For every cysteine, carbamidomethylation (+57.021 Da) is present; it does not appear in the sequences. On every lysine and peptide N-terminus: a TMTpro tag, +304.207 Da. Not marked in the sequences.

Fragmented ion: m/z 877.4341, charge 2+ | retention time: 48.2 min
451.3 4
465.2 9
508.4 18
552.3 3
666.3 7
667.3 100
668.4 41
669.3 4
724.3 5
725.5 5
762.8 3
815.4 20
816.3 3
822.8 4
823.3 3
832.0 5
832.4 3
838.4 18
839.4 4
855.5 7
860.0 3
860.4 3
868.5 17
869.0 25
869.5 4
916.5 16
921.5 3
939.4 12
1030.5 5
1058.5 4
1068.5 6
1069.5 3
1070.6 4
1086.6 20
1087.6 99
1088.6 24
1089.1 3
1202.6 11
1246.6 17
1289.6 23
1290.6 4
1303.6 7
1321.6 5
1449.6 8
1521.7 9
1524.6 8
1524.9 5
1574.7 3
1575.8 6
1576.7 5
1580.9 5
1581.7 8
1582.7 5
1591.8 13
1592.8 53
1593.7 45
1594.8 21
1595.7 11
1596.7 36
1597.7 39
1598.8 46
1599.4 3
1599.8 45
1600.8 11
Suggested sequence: CSDGNTFCGK
P(correct): 0.99
Monoisotopic mass: 1752.8420 Da | Share of listed intensity explained: 52% | Cleavages seen: 9 of 9 | Protein's organism: Macaca mulatta | Residues whose order the peaks leave open: none
Peak labels: 451.3 -> y1 | 465.2 -> b1 | 508.4 -> y2 | 552.3 -> b2 | 667.3 -> b3 | 668.4 -> y3 | 669.3 -> y3 M+1 | 724.3 -> b4 | 815.4 -> y4 | 816.3 -> y4 M+1 | 838.4 -> b5 | 839.4 -> b5 M+1 | 868.5 -> precursor-H2O 2+ | 916.5 -> y5 | 921.5 -> b6-H2O | 939.4 -> b6 | 1030.5 -> y6 | 1058.5 -> a7 | 1068.5 -> b7-H2O | 1070.6 -> y7-NH3 | 1086.6 -> b7 | 1087.6 -> y7 | 1088.6 -> y7 M+1 | 1202.6 -> y8 | 1246.6 -> b8 | 1289.6 -> y9 | 1290.6 -> y9 M+1 | 1303.6 -> b9

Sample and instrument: The sample was taken from Macaca mulatta. The sample: run type: fraction series; material: seminal fluid; mixed conditions: pre-THC, moderate THC, heavy THC and post-discontinuation samples plus pooled reference. The proteins had been digested by trypsin. Acquisition was done on Orbitrap Fusion. Low-resolution MS/MS; allow 0.5 m/z on fragment masses.